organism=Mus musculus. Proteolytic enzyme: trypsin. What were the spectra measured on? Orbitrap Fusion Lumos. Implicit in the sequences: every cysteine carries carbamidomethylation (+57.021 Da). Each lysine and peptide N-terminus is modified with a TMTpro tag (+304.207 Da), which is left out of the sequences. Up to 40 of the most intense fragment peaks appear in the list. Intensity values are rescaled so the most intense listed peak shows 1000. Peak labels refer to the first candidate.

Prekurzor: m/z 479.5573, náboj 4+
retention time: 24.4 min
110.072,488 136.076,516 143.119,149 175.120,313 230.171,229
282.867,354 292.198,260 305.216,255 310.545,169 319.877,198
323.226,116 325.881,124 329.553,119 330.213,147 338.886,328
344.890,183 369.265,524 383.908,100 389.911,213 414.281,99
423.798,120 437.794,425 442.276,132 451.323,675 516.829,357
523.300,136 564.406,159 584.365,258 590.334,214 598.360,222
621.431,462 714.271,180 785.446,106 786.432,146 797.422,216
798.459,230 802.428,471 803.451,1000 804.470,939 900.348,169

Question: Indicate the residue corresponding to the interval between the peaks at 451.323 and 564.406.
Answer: gap=113.083; residue=leucine or isoleucine (L/I); residue mass=113.084

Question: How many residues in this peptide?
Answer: 9 amino acid residues.

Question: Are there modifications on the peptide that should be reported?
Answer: No, none.

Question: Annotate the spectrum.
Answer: y1 +K 451.323, y2 +L 564.406, y3 +G 621.431, b1(2+) +K 369.265, b2(2+) +H 437.794, b2(3+) 292.198, b3(3+) +T 325.881, b4(2+) +G 516.829, b4(3+) 344.890, b5(2+) +Y 598.360, imm H 110.072, imm Y 136.076, tag ion 305.216

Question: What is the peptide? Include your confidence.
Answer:
1. KHTGYVGLK 99%

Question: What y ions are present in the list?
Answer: y1, y2 and y3.

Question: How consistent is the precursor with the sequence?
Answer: The calculated m/z comes out at 479.5541, for an error of +6.7 ppm.

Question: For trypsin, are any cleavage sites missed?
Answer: The peptide has 1, after K1.

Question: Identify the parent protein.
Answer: Ubiquitin carboxyl-terminal hydrolase 7 (Usp7, Q6A4J8), residues 210 to 218.